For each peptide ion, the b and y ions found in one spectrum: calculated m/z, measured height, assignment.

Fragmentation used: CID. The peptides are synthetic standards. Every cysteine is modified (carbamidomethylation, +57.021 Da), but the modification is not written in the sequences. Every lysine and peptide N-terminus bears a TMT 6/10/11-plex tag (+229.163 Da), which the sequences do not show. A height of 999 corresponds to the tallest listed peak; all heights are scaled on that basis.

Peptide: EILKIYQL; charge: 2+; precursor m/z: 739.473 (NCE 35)
359.213:100 <b1+>, 472.297:370 <b2+>, 528.365:370 <b5++>, 585.381:60 <b3+>, 609.897:529 <b6++>, 673.926:999 <b7++>, 893.566:90 <y5+>, 942.639:50 <b4+>, 1006.650:110 <y6+>, 1055.723:50 <b5+>,
1119.734:110 <y7+>, 1218.786:30 <b6+>

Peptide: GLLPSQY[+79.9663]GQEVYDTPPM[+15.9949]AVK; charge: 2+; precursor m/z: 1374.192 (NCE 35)
400.276:80 <b2+>, 475.344:80 <y2+>, 513.360:480 <b3+>, 546.381:90 <y3+>, 610.413:10 <b4+>, 693.417:20 <y4+>, 697.445:50 <b5+>, 790.469:120 <y5+>, 825.503:130 <b6+>, 840.429:60 <y13++>,
887.522:729 <y6+>, 1068.533:849 <b7+>, 1069.489:40 <y16++>, 1103.597:160 <y8+>, 1118.016:50 <y17++>, 1125.554:40 <b8+>, 1174.558:20 <y18++>, 1231.100:20 <y19++>, 1253.613:120 <b9+>, 1266.660:250 <y9+>,
1382.656:250 <b10+>, 1481.724:330 <b11+>, 1494.771:50 <y11+>, 1622.830:10 <y12+>, 1644.787:230 <b12+>, 1679.851:150 <y13+>, 1759.814:999 <b13+>, 1860.862:230 <b14+>, 1922.881:30 <y14+>, 1957.915:20 <b15+>

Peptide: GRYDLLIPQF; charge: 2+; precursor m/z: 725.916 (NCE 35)
294.145:20 <y2+>, 391.198:450 <y3+>, 417.737:30 <b5++>, 443.293:20 <b2+>, 474.279:100 <b6++>, 504.282:40 <y4+>, 530.821:190 <b7++>, 579.348:100 <b8++>, 643.377:360 <b9++>, 721.383:30 <b4+>,
834.467:30 <b5+>, 947.551:140 <b6+>, 1060.635:999 <b7+>

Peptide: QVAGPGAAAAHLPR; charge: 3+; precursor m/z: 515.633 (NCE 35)
175.119:109 <y1+>, 261.661:418 <y4++>, 272.172:418 <y2+>, 297.180:236 <y5++>, 332.698:236 <y6++>, 358.229:91 <b1+>, 368.217:327 <y7++>, 385.256:582 <y3+>, 403.735:145 <y8++>, 432.246:182 <y9++>,
457.297:200 <b2+>, 480.772:436 <y10++>, 509.283:327 <y11++>, 522.315:781 <y4+>, 528.334:345 <b3+>, 544.802:164 <y12++>, 580.822:454 <b11++>, 585.356:963 <b4+>, 593.352:926 <y5+>, 594.336:400 <y13++>,
637.364:999 <b12++>, 664.389:890 <y6+>, 682.409:18 <b5+>, 685.891:109 <b13++>, 735.426:527 <y7+>, 739.430:636 <b6+>, 806.463:91 <y8+>, 810.467:327 <b7+>, 863.485:109 <y9+>, 881.504:164 <b8+>,
952.541:91 <b9+>, 1023.578:254 <b10+>

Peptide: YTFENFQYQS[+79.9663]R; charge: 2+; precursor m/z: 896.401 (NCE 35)
342.117:70 <y2+>, 393.234:320 <b1+>, 454.687:20 <y6++>, 470.176:40 <y3+>, 494.281:240 <b2+>, 511.708:20 <y7++>, 576.229:50 <y8++>, 633.239:240 <y4+>, 641.350:280 <b3+>, 649.764:60 <y9++>,
700.288:30 <y10++>, 761.298:110 <y5+>, 770.392:999 <b4+>, 884.435:250 <b5+>, 908.366:120 <y6+>, 1022.409:360 <y7+>, 1031.504:370 <b6+>, 1151.452:140 <y8+>, 1159.562:739 <b7+>, 1298.520:130 <y9+>,
1322.625:380 <b8+>, 1399.568:220 <y10+>, 1450.684:220 <b9+>, 1617.682:30 <b10+>

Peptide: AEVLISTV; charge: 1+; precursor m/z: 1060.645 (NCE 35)
430.250:180 <b2+>, 529.318:320 <b3+>, 642.402:809 <b4+>, 755.486:999 <b5+>, 842.518:619 <b6+>, 943.566:180 <b7+>

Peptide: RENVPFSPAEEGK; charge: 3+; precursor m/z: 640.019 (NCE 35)
193.639:13 <b1++>, 217.152:38 <y2++>, 258.161:38 <b2++>, 315.182:89 <b3++>, 364.716:114 <b4++>, 376.276:152 <y1+>, 386.271:38 <b1+>, 413.243:190 <b5++>, 430.240:582 <y6++>, 433.297:885 <y2+>,
473.756:164 <y7++>, 486.777:329 <b6++>, 515.314:139 <b2+>, 530.293:974 <b7++>, 562.340:771 <y3+>, 578.819:152 <b8++>, 595.816:316 <y9++>, 614.338:683 <b9++>, 629.357:63 <b3+>, 678.859:999 <b10++>,
691.382:594 <y4+>, 702.372:13 <y11++>, 728.425:329 <b4+>, 743.380:443 <b11++>, 762.419:341 <y5+>, 771.891:51 <b12++>, 825.478:13 <b5+>, 859.472:734 <y6+>, 946.504:164 <y7+>, 972.546:202 <b6+>,
1059.578:367 <b7+>, 1093.573:38 <y8+>, 1190.625:89 <y9+>, 1227.668:25 <b9+>, 1289.694:13 <y10+>, 1403.737:13 <y11+>

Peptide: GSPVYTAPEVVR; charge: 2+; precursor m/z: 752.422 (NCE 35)
274.187:20 <y2+>, 287.192:170 <b1+>, 373.256:250 <y3+>, 374.224:490 <b2+>, 471.276:20 <b3+>, 502.298:10 <y4+>, 565.814:10 <y10++>, 570.345:370 <b4+>, 599.351:270 <y5+>, 670.388:220 <y6+>,
733.408:270 <b5+>, 771.436:280 <y7+>, 834.456:350 <b6+>, 905.493:709 <b7+>, 934.499:370 <y8+>, 1002.546:10 <b8+>, 1033.568:80 <y9+>, 1130.620:999 <y10+>, 1131.588:839 <b9+>, 1217.652:150 <y11+>,
1230.657:150 <b10+>, 1329.725:210 <b11+>

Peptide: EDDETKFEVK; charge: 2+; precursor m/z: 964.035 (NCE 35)
359.213:90 <b1+>, 376.276:250 <y1+>, 474.240:300 <b2+>, 475.344:280 <y2+>, 554.860:20 <y5++>, 588.811:80 <b6++>, 589.267:649 <b3+>, 604.387:110 <y3+>, 605.384:200 <y6++>, 662.345:30 <b7++>,
669.905:729 <y7++>, 718.309:200 <b4+>, 726.867:999 <b8++>, 751.455:240 <y4+>, 776.401:240 <b9++>, 784.932:340 <y9++>, 819.357:60 <b5+>, 1108.713:70 <y5+>, 1176.615:220 <b6+>, 1209.761:260 <y6+>,
1323.683:160 <b7+>, 1338.803:529 <y7+>, 1452.726:420 <b8+>, 1453.830:539 <y8+>, 1551.794:380 <b9+>, 1568.857:150 <y9+>

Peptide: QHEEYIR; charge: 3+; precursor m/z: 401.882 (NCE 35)
175.119:333 <y1+>, 226.137:83 <y3++>, 248.147:999 <b2++>, 288.203:167 <y2+>, 312.669:666 <b3++>, 358.229:416 <b1+>, 377.190:625 <b4++>, 423.709:83 <y6++>, 451.266:500 <y3+>, 458.722:333 <b5++>,
495.288:666 <b2+>, 515.264:208 <b6++>, 580.309:625 <y4+>, 709.352:375 <y5+>

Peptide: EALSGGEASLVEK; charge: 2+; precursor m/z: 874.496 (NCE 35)
359.213:599 <b1+>, 376.276:629 <y1+>, 430.250:789 <b2+>, 505.318:679 <y2+>, 543.334:789 <b3+>, 559.816:10 <y9++>, 603.332:50 <y10++>, 604.387:629 <y3+>, 630.366:539 <b4+>, 659.874:10 <y11++>,
687.387:280 <b5+>, 717.471:330 <y4+>, 744.409:370 <b6+>, 804.503:509 <y5+>, 875.540:40 <y6+>, 944.489:420 <b8+>, 1004.583:140 <y7+>, 1031.521:360 <b9+>, 1061.604:310 <y8+>, 1118.625:729 <y9+>,
1144.605:390 <b10+>, 1205.657:999 <y10+>, 1243.673:450 <b11+>, 1318.742:320 <y11+>, 1372.716:470 <b12+>, 1389.779:370 <y12+>

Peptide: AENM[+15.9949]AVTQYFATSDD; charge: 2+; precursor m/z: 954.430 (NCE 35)
336.104:20 <y3+>, 430.250:20 <b2+>, 437.151:110 <y4+>, 508.189:120 <y5+>, 544.293:20 <b3+>, 655.257:210 <y6+>, 691.328:60 <b4+>, 762.365:80 <b5+>, 818.320:300 <y7+>, 861.434:999 <b6+>,
962.481:70 <b7+>, 1047.427:579 <y9+>, 1090.540:440 <b8+>, 1146.495:40 <y10+>, 1217.532:20 <y11+>, 1253.603:390 <b9+>, 1400.672:290 <b10+>, 1471.709:190 <b11+>, 1478.610:10 <y13+>, 1572.757:30 <b12+>

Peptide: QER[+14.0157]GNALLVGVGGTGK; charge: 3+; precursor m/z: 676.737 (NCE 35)
358.229:10 <b1+>, 376.276:50 <y1+>, 433.297:190 <y2+>, 450.248:60 <b6++>, 452.277:20 <y8++>, 487.271:20 <b2+>, 506.790:150 <b7++>, 508.819:10 <y9++>, 534.345:110 <y3+>, 563.333:330 <b8++>,
591.366:250 <y4+>, 612.867:739 <b9++>, 641.377:999 <b10++>, 648.388:649 <y5+>, 657.388:10 <b3+>, 690.912:529 <b11++>, 719.422:450 <b12++>, 747.456:140 <y6+>, 798.457:190 <b14++>, 804.478:330 <y7+>,
826.968:40 <b15++>, 828.453:30 <b5+>, 899.490:10 <b6+>, 903.546:80 <y8+>, 1012.574:40 <b7+>, 1016.630:20 <y9+>, 1125.658:60 <b8+>, 1224.726:40 <b9+>, 1281.748:30 <b10+>